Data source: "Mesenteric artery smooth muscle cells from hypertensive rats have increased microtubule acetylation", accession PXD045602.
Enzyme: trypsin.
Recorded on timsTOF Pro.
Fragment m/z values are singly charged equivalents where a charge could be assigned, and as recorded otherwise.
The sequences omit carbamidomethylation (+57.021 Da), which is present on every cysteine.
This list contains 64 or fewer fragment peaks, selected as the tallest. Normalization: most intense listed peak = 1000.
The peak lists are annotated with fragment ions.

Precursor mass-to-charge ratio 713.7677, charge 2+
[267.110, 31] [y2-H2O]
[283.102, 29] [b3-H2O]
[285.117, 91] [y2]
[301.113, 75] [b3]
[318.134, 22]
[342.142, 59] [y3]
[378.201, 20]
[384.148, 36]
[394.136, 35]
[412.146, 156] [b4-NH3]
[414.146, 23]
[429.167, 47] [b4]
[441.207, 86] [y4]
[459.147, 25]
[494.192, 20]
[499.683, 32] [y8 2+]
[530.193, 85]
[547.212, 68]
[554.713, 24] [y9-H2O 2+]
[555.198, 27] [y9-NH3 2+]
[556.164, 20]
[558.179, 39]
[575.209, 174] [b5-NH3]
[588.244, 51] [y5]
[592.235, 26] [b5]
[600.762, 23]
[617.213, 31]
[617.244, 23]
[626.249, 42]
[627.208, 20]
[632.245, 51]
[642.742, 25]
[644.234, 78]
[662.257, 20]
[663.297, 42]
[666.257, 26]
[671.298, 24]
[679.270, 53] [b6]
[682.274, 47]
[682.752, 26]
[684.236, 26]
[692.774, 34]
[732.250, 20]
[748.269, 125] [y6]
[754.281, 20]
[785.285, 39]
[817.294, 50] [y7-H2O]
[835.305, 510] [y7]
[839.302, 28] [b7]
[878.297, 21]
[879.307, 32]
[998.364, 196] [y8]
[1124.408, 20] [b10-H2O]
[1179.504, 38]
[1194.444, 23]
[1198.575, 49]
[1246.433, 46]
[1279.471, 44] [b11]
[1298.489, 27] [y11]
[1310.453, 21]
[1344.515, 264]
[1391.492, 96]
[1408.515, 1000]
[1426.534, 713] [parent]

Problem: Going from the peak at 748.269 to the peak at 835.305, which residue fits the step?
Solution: The peaks are 87.036 apart, matching serine (S) with residue mass 87.032.

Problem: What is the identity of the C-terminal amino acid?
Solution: The residue is glutamate (E).

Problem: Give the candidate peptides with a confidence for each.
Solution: QGDQYSCM[Oxidation]VGHE, 0.99

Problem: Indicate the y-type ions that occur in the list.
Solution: y2, y3, y4, y5, y6, y7, y8 and y11.

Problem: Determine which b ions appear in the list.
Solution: b3, b4, b5, b6, b7 and b11.

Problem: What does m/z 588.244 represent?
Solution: Peak at m/z 588.244, assigned y5: the last 5 residues (MVGHE), charge 1+.